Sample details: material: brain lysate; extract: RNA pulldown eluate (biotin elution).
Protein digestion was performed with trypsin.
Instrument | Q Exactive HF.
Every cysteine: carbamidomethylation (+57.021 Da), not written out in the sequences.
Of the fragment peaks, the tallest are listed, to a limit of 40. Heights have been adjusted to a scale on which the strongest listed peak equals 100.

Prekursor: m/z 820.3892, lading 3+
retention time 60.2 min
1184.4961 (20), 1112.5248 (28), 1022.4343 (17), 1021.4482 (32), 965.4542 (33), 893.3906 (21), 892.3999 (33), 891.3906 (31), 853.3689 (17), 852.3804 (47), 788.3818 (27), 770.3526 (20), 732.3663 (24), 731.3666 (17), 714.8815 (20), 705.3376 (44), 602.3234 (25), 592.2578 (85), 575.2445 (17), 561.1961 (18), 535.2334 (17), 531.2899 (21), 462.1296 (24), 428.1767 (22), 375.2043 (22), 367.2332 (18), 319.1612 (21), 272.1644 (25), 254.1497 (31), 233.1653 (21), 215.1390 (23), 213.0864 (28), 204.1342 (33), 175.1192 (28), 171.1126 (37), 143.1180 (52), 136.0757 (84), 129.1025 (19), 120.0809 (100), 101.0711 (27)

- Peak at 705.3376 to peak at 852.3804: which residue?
  The gap amounts to 147.0428; the matching residue is methionine (M) with oxidation at residue mass 147.0354.

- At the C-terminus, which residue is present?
  K, lysine.

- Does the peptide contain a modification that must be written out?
  Yes. On the peptide: oxidation on M16.

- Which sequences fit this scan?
  AVTLEASFTPDSQFIM(+15.99)IGSEDGK
Confidence: 0.99

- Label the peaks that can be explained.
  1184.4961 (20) ?, 1112.5248 (28) y10, 1022.4343 (17) ?, 1021.4482 (32) ?, 965.4542 (33) y9, 893.3906 (21) ?, 892.3999 (33) ?, 891.3906 (31) ?, 853.3689 (17) ?, 852.3804 (47) y8, 788.3818 (27) y8-CH4SO, 770.3526 (20) y14^2+, 732.3663 (24) ?, 731.3666 (17) ?, 714.8815 (20) ?, 705.3376 (44) y7, 602.3234 (25) ?, 592.2578 (85) y6, 575.2445 (17) PDSQF internal, 561.1961 (18) ?, 535.2334 (17) y5, 531.2899 (21) ?, 462.1296 (24) ?, 428.1767 (22) PDSQ internal, 375.2043 (22) ?, 367.2332 (18) b4-H2O, 319.1612 (21) y3, 272.1644 (25) b3, 254.1497 (31) b3-H2O, 233.1653 (21) ?, 215.1390 (23) TL internal, 213.0864 (28) PD internal, 204.1342 (33) y2, 175.1192 (28) ?, 171.1126 (37) b2, 143.1180 (52) a2, 136.0757 (84) ?, 129.1025 (19) y1-H2O, 120.0809 (100) imm F, 101.0711 (27) imm Q
Likely also present: IFNIQLEDEGLYECEAENIR, charge 3, m/z 819.05; its peaks: y1 175.12, b3 375.20, y4 531.29, y5 602.32, y6 731.37